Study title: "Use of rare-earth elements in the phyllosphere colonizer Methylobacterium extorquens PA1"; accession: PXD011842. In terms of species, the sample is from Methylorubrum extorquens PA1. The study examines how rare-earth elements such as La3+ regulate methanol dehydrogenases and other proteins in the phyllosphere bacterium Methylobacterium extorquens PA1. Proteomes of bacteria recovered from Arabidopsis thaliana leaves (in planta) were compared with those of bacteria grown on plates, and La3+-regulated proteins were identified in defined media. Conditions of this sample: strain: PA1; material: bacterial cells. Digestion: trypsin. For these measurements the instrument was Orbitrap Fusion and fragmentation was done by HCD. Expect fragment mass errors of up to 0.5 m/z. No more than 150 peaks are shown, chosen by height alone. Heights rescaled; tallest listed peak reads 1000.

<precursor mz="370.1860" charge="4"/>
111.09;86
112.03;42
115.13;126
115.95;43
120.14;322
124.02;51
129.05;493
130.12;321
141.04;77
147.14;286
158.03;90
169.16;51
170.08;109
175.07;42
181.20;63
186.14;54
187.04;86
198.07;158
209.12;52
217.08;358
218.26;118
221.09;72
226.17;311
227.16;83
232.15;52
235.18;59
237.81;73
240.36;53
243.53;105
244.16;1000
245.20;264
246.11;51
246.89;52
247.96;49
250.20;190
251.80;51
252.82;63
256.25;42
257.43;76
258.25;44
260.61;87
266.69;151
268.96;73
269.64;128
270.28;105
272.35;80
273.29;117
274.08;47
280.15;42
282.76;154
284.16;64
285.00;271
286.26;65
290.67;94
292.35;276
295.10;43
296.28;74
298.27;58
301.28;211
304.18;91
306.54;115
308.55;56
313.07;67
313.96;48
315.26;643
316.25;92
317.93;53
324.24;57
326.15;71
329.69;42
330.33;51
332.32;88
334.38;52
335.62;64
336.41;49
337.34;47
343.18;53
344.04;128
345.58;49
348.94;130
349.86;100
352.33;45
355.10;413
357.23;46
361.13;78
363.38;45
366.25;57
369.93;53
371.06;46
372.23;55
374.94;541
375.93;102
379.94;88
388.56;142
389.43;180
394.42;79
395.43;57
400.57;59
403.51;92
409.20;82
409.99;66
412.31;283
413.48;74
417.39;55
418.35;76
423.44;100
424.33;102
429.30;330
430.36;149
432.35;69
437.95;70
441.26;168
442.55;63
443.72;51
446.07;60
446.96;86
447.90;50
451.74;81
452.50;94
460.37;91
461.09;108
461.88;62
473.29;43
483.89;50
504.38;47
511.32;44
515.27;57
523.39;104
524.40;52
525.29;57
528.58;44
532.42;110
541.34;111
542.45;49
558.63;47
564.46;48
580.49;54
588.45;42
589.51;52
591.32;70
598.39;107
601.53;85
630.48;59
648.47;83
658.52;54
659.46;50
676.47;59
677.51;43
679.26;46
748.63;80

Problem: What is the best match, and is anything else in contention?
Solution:
* RKSC(+57.02)PFSGENAPK, probability 0.99

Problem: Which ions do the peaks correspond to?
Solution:
244.16 → y2
315.26 → y3
129.05 → a1 or y1-H2O
429.30 → y4
120.14 → F immonium
226.17 → y2-H2O
147.14 → y1
266.69 → b4²⁺
372.23 → b3

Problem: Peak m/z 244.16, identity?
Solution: The signal at m/z 244.16 corresponds to y2, namely the last 2 residues (PK), charge 1+.

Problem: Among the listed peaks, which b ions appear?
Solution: b3 and b4.